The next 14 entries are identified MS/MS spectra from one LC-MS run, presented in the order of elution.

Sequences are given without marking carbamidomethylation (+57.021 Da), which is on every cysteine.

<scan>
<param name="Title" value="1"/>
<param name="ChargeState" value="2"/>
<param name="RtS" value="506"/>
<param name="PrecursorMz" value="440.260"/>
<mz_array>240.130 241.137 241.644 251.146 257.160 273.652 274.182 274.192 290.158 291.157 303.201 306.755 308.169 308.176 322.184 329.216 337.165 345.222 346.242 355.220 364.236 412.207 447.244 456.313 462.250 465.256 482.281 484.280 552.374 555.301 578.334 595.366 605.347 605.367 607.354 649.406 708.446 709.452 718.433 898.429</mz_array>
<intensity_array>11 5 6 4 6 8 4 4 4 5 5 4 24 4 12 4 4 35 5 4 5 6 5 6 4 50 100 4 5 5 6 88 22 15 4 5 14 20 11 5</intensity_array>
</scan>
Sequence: GNIIHAVR (0.99)
Measured neutral mass: 878.505 Da
Annotated peaks: 241.644 y4^2+, 257.160 a3, 308.169 HAV internal, 322.184 IHA internal, 345.222 y3, 465.256 y4-NH3, 482.281 y4, 578.334 y5-NH3, 595.366 y5, 708.446 y6

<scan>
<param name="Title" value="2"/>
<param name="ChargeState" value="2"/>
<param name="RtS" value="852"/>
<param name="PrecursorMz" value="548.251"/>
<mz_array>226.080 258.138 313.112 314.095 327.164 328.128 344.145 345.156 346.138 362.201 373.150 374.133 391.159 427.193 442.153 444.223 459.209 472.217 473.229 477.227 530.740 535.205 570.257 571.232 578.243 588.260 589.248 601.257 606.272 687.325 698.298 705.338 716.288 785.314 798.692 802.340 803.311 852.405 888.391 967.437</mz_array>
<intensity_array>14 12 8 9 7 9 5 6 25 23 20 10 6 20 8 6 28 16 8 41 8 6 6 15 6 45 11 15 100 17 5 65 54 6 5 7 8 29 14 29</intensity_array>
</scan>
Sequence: QDFVEDSQK (0.99)
Measured neutral mass: 1094.487 Da
Annotated peaks: 226.080 b2-H2O, 344.145 VED internal, 362.201 y3, 373.150 b3-H2O, 374.133 b3-NH3, 391.159 b3, 472.217 b4-H2O, 477.227 y4, 588.260 y5-H2O, 589.248 y5-NH3, 601.257 b5-H2O, 606.272 y5, 687.325 y6-H2O, 705.338 y6, 716.288 b6-H2O, 803.311 b7-H2O, 852.405 y7, 967.437 y8

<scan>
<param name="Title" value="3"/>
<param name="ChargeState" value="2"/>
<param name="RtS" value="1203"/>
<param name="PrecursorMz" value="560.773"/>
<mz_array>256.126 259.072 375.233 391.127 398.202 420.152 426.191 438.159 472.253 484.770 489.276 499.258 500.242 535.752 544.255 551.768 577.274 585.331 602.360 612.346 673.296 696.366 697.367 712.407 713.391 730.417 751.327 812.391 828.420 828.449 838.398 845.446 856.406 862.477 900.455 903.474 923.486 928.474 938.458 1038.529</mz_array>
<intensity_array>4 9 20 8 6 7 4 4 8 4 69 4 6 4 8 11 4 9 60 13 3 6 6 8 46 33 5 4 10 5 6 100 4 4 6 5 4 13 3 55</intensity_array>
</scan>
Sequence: QM[+15.9949]DQLNSLR (0.99)
Measured neutral mass: 1119.531 Da
Annotated peaks: 259.072 b2-NH3, 375.233 y3, 391.127 b3, 472.253 y4-NH3, 489.276 y4, 551.768 precursor-H2O^2+, 585.331 y5-NH3, 602.360 y5, 712.407 y6-H2O, 713.391 y6-NH3, 730.417 y6, 828.420 y7-NH3, 845.446 y7

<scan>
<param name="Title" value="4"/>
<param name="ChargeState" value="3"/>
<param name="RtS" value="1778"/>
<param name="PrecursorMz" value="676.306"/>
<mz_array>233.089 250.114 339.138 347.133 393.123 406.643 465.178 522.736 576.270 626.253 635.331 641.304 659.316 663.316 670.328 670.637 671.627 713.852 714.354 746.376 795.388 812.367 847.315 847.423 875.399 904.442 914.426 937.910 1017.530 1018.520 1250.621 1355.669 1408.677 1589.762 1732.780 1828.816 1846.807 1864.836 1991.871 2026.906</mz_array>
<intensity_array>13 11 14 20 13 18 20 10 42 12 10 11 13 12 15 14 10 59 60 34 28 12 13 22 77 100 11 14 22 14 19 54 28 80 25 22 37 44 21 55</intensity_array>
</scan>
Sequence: YNCYASNHLGTAVSNEAR (0.99)
Measured neutral mass: 2025.896 Da
Annotated peaks: 250.114 a2, 339.138 SNH internal, 576.270 y5, 713.852 y14^2+, 714.354 y14^2+ M+1, 746.376 y7, 795.388 y15^2+, 847.423 y8, 875.399 y16^2+, 904.442 y9, 1017.530 y10, 1250.621 y12-H2O, 1355.669 y13, 1408.677 y14-H2O, 1589.762 y15, 1846.807 y17-NH3, 2026.906 precursor

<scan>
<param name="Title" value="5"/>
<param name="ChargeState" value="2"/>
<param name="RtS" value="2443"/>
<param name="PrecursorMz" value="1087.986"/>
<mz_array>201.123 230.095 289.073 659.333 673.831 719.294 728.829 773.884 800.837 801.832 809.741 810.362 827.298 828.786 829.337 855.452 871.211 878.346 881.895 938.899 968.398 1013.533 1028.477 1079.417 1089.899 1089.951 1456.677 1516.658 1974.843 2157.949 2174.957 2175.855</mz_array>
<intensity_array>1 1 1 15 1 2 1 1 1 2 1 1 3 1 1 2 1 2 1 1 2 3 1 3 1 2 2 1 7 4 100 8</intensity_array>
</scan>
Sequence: TVVDGSCPCGEASPVPNSVDK (0.90)
Measured neutral mass: 2173.957 Da
Annotated peaks: 201.123 b2, 659.333 y6, 719.294 b7, 728.829 y14^2+, 855.452 y8, 1013.533 y10, 1028.477 y20-H2O^2+, 1456.677 y14, 1516.658 b15, 1974.843 y19, 2174.957 precursor

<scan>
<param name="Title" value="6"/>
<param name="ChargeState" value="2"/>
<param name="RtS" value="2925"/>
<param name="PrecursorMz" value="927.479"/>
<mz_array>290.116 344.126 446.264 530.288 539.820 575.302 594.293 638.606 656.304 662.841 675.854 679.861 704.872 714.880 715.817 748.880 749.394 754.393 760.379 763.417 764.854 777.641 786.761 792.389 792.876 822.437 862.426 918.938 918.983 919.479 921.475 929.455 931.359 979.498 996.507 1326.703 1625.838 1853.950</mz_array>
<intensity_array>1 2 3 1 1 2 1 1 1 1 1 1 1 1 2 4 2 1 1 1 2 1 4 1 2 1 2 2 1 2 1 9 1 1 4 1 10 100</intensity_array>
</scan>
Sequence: IDTVTQSLHVNAEGIEK (0.90)
Measured neutral mass: 1852.943 Da
Annotated peaks: 446.264 y4, 530.288 b5, 575.302 y5, 662.841 y12^2+, 754.393 y14-NH3^2+, 760.379 y7, 862.426 y16-NH3^2+, 918.983 precursor-NH3^2+, 919.479 precursor-NH3^2+ M+1, 979.498 y9-NH3, 996.507 y9, 1625.838 y15, 1853.950 precursor

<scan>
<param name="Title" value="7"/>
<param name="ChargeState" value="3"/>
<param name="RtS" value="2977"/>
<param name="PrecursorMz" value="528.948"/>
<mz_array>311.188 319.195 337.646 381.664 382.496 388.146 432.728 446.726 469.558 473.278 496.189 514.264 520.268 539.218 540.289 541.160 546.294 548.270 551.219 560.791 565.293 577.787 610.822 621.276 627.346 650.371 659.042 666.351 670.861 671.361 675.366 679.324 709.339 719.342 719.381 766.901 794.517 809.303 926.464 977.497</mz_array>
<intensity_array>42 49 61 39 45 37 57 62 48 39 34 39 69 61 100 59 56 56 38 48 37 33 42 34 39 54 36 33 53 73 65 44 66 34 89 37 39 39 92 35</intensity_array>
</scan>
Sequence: FPSLLTHNENLATK (0.99)
Measured neutral mass: 1583.822 Da
Annotated peaks: 319.195 y3, 514.264 y9^2+, 520.268 b9^2+, 627.346 y11^2+, 670.861 y12^2+, 671.361 y12^2+ M+1, 675.366 y6, 719.381 y13^2+, 926.464 y8

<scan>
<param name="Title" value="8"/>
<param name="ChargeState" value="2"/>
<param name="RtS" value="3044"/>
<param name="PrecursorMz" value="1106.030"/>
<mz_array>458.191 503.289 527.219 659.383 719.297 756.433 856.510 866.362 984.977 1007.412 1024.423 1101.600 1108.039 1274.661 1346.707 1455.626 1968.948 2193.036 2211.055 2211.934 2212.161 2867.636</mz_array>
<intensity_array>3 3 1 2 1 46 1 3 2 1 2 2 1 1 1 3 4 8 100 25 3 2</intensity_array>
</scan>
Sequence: NQQSSSSFASSGSTVPGVTGGLR (0.90)
Measured neutral mass: 2210.045 Da
Annotated peaks: 458.191 b4, 503.289 y5, 527.219 b5-H2O, 659.383 y7, 719.297 b7, 756.433 y8, 866.362 b8, 984.977 y21^2+, 1007.412 b10-NH3, 1024.423 b10, 1274.661 y14, 1455.626 b15, 1968.948 y21, 2211.055 precursor

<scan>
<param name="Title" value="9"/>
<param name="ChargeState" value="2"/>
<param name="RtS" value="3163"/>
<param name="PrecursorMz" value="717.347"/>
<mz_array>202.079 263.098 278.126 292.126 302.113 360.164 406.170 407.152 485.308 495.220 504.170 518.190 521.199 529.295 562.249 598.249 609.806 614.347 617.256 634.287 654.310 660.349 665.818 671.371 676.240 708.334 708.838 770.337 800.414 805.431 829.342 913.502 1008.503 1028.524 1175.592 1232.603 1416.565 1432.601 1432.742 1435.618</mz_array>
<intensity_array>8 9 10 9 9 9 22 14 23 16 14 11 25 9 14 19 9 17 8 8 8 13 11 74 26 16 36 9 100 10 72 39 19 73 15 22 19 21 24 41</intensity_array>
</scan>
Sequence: NSGFDIEGEGPALK (0.99)
Measured neutral mass: 1432.679 Da
Annotated peaks: 202.079 b2, 292.126 SGF internal, 406.170 b4, 407.152 SGFD internal, 485.308 y5, 504.170 b5-NH3, 521.199 b5, 614.347 y6, 617.256 b6-NH3, 634.287 b6, 671.371 y7, 708.334 precursor-H2O^2+, 708.838 precursor-NH3^2+, 800.414 y8, 913.502 y9, 1028.524 y10, 1175.592 y11, 1232.603 y12

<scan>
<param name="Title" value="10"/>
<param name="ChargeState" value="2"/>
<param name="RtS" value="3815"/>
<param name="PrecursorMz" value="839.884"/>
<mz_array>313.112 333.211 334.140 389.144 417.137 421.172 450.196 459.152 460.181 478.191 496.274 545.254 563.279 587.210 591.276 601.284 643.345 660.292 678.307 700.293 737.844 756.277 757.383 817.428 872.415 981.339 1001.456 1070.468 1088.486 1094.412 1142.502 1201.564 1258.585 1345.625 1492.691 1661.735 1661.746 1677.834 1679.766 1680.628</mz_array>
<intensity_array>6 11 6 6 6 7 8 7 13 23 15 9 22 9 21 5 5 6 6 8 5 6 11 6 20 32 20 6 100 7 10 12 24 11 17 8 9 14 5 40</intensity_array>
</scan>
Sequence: ADFSGISEDNFYVSK (0.99)
Measured neutral mass: 1677.753 Da
Annotated peaks: 333.211 y3, 334.140 b3, 421.172 b4, 450.196 a5, 460.181 b5-H2O, 478.191 b5, 496.274 y4, 563.279 a6, 591.276 b6, 601.284 y10^2+, 643.345 y5, 660.292 b7-H2O, 678.307 b7, 737.844 y13-H2O^2+, 757.383 y6, 872.415 y7, 1001.456 y8, 1070.468 y9-H2O, 1088.486 y9, 1201.564 y10, 1258.585 y11, 1345.625 y12, 1492.691 y13

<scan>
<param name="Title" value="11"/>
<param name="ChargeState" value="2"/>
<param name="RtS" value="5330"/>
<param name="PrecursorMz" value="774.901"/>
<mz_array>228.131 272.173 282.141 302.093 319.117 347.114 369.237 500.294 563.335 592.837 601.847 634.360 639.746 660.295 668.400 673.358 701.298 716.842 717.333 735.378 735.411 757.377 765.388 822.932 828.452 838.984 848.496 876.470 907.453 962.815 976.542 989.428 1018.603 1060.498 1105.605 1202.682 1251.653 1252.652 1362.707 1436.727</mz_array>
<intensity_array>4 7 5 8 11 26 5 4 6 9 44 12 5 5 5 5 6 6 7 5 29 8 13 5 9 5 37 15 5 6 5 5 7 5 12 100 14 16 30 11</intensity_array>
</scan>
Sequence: WCPSGLLTAFQLR (0.99)
Measured neutral mass: 1547.787 Da
Annotated peaks: 319.117 a2, 347.114 b2, 563.335 y4, 592.837 y11-H2O^2+, 601.847 y11^2+, 634.360 y5, 673.358 y12-NH3^2+, 701.298 b6, 735.411 y6, 848.496 y7, 1018.603 y9, 1202.682 y11, 1362.707 y12

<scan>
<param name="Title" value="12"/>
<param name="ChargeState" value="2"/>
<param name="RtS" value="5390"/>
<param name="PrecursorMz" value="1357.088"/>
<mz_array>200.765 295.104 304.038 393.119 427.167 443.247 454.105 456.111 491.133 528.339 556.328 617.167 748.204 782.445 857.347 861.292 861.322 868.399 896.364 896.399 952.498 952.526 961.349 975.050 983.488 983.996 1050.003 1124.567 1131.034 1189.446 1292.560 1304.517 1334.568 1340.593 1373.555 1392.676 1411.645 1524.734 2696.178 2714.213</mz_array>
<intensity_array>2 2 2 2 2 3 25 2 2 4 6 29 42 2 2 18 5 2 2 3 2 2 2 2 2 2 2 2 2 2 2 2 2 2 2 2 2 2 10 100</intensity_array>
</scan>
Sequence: TLVELPQGNGDDTALNDVIMYCCD (0.90)
Measured neutral mass: 2712.161 Da
Annotated peaks: 443.247 b4, 454.105 y3, 528.339 a5, 556.328 b5, 617.167 y4, 748.204 y5, 861.292 y6, 952.498 b9, 1124.567 b11, 1189.446 y9, 1373.555 y11, 1411.645 b14, 1524.734 b15

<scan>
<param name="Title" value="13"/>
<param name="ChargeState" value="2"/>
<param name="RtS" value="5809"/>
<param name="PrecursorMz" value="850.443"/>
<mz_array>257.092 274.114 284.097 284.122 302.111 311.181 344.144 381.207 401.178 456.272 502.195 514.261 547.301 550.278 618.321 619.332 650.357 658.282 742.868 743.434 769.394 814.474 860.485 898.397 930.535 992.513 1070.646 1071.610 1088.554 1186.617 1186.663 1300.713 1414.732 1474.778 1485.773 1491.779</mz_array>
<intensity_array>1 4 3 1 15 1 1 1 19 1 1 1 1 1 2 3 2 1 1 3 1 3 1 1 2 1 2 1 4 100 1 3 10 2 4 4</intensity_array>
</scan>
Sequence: DWVIPPFNLLENSR (0.90)
Measured neutral mass: 1698.871 Da
Annotated peaks: 274.114 a2, 302.111 b2, 401.178 b3, 514.261 b4, 618.321 y5, 650.357 y11^2+, 992.513 y8, 1186.617 y10

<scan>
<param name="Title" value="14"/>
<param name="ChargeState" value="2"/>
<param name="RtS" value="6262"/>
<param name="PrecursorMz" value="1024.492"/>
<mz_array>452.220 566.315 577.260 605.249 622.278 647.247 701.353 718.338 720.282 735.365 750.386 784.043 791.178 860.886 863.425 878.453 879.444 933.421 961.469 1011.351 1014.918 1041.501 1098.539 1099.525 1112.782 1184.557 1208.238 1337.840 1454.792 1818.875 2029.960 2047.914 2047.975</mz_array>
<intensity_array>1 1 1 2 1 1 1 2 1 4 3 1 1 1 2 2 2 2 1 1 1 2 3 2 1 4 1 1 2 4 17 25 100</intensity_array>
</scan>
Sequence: QTATGYLQSGYQGQLNYR (0.90)
Measured neutral mass: 2046.969 Da
Annotated peaks: 452.220 y3, 605.249 b6-NH3, 622.278 b6, 718.338 b7-NH3, 735.365 b7, 750.386 y6, 863.425 b8, 878.453 y7, 933.421 b9-NH3, 1041.501 y8, 1098.539 y9, 1818.875 y16, 2047.975 precursor

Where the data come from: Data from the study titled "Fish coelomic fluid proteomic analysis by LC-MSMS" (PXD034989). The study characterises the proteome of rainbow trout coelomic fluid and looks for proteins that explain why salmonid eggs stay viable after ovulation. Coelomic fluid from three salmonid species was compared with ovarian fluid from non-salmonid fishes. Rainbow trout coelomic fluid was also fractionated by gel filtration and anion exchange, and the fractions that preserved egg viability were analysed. The protease here was trypsin. For these measurements the instrument was timsTOF Pro.